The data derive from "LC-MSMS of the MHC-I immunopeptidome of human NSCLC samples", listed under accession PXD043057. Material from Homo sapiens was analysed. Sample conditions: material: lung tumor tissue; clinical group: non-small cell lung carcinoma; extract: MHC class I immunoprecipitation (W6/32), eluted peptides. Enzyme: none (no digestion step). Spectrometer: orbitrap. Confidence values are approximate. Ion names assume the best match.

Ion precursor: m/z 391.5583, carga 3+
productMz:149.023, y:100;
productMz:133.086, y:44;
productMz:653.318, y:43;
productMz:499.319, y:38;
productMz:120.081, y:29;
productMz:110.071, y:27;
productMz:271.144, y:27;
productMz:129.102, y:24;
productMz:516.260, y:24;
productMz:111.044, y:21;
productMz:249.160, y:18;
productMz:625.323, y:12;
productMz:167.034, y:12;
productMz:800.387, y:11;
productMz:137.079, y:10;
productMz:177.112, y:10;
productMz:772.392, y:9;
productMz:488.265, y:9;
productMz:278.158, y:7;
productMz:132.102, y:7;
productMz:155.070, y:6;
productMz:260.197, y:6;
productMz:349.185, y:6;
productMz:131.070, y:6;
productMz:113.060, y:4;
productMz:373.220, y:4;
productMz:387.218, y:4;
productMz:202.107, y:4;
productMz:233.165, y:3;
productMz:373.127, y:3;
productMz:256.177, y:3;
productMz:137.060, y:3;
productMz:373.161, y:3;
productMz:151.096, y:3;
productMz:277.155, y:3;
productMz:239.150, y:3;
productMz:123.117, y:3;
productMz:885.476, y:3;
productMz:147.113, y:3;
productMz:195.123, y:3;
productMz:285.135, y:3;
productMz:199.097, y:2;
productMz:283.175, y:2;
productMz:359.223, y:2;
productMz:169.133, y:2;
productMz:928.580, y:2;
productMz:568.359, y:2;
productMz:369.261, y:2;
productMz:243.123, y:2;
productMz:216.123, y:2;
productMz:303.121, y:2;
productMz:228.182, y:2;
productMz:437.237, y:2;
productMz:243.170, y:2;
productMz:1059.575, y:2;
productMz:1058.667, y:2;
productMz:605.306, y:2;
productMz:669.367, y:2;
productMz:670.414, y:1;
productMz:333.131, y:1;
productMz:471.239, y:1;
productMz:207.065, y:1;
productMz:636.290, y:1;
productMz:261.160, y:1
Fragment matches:
- y1 +L, 132.102
- y2 +K, 260.197
- b2 +RV, 256.177
- b3 +M, 387.218
- b4 +E, 516.260
- b5 +H, 653.318
- b6 +F, 800.387
- y2-17, 243.170
- b2-17, 239.150
- b2-17^2+, 120.081
- b5-17, 636.290
- a2, 228.182
- a3, 359.223
- a4, 488.265
- a5, 625.323
- a6, 772.392
- H immonium, 110.071
First choice: RVMEHFIKL
ID confidence: 0.99
Also possible: none found
PTMs: none
Chemical formula: C54H89N15O12S
Calculated monoisotopic mass: 1171.6536 Da
Cleavages seen: 7 of 8
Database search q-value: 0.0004
From protein: Endoplasmic reticulum chaperone BiP (HSPA5, P11021)
Residues: 261-269
Organism: Homo sapiens
Precursor neutral mass: 1171.653 Da